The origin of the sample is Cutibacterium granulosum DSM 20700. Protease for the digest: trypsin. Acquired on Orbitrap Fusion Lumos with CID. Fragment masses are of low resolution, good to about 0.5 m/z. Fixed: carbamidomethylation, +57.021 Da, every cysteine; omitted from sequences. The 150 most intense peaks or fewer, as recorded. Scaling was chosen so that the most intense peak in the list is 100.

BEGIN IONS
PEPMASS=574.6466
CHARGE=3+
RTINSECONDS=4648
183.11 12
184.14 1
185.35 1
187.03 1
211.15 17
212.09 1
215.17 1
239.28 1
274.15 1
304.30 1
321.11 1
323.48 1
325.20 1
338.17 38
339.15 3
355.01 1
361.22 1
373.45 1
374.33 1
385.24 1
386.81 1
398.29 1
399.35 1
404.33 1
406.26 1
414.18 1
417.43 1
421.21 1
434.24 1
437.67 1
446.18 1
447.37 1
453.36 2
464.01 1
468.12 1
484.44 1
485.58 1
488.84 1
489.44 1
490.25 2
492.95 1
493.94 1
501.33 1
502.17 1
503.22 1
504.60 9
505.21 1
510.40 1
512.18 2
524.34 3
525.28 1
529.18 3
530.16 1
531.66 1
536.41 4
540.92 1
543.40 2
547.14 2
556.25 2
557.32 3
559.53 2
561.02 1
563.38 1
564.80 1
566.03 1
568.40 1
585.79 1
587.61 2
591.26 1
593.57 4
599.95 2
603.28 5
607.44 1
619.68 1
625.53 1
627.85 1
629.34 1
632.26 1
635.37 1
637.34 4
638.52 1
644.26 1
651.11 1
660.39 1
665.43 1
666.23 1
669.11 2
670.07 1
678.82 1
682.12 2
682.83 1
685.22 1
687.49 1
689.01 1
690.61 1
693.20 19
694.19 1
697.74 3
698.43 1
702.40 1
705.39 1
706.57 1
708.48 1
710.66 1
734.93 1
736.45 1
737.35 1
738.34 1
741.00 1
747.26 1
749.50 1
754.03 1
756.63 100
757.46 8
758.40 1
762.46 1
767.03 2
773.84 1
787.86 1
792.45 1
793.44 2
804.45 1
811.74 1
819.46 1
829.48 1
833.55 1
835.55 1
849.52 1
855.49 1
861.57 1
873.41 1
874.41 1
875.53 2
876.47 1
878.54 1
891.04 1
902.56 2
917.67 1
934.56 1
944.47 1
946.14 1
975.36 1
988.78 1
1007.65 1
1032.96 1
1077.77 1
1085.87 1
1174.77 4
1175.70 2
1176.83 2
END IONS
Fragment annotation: y(2) (338.17); y(4) (524.34); y(5) (637.34); y(9) 2+ (529.18); y(13) 2+ (756.63); y(13) 3+ (504.60); b(2) (211.15); b(5) (536.41); b(13) 2+ (693.20); a(2) (183.11); y(4) M+1 (525.28); y(5) M+1 (638.52)
Suggested sequence: PLPLDELAHVLADYR
Probability correct: 99%
Chemical formula: C79H124N20O23 | Precursor mass error: +1.8 ppm | Intensity explained: 61% | Bonds covered: 6 of 14 | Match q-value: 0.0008 | Protein: Alpha-ketoglutarate decarboxylase (kgd, U1F1W3) | Location: 1171-1185 | Taxon: Cutibacterium granulosum | Residues whose order the peaks leave open: P1-L2, P3-D5, L7-V10, A12-D13, Y14-R15